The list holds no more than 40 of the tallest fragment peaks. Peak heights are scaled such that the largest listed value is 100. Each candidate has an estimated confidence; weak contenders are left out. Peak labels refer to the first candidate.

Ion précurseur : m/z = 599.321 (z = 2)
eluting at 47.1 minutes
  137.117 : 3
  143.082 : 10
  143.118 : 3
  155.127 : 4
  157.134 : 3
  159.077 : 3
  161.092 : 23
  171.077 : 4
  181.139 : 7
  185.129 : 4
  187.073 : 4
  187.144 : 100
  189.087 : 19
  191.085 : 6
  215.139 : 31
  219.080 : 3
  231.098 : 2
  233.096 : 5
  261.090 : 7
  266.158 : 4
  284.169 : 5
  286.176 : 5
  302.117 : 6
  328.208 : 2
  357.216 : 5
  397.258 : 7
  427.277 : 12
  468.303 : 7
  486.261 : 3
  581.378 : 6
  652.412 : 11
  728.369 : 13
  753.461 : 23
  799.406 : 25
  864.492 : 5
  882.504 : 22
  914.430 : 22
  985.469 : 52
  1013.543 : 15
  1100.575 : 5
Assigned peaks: -
Candidate: no peptide assigned
Precursor neutral mass: 1196.627 Da

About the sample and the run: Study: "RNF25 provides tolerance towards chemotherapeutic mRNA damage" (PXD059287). The sample was taken from Homo sapiens. The sample: strain: HAP1; material: cells; dose: 5 µM; time: 4 hours; extract: diGly (ubiquitin remnant) peptide enrichment. The sample was digested using trypsin. The instrument was Q Exactive Plus, and the fragmentation method was HCD.